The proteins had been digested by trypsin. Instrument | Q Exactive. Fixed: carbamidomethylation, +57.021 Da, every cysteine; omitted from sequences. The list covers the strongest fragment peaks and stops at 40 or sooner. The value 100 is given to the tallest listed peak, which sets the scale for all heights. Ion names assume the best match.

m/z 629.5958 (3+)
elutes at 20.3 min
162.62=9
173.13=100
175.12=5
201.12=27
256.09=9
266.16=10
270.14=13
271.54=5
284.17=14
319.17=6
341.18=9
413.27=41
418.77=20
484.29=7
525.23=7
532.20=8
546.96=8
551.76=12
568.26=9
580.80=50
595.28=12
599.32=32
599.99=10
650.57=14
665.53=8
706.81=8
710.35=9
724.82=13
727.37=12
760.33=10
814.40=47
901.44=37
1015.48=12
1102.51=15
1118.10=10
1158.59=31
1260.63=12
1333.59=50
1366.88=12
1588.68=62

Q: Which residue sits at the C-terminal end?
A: K = lysine.

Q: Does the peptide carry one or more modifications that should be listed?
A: Yes, specifically phosphorylation on S3.

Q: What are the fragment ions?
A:
284.17	y2
484.29	y4
599.32	y5
727.37	y6
814.40	y7
901.44	y8
1015.48	y9
1102.51	y10
551.76	y10++
595.28	y11++
1333.59	y13
724.82	y14++
760.33	y15++
201.12	b2
266.16	y2-H2O
710.35	y6-NH3
1588.68	y16-H3PO4
270.14	b3-H3PO4
341.18	b4-H3PO4
173.13	a2

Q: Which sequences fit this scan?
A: SLS(ph)ADGSSSNSSQDSLHK (confidence 95%)

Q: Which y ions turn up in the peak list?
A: y2, y4, y5, y6, y7, y8, y9, y10, y11, y13, y14 and y15.

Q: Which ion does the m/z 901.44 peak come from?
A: Peak at m/z 901.44, assigned y8: the last 8 residues (SSQDSLHK), charge 1+.

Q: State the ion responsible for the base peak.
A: The signal at m/z 173.13 corresponds to a2, namely the first 2 residues (SL), charge 1+, minus CO.

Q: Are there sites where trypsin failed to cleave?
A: There are none.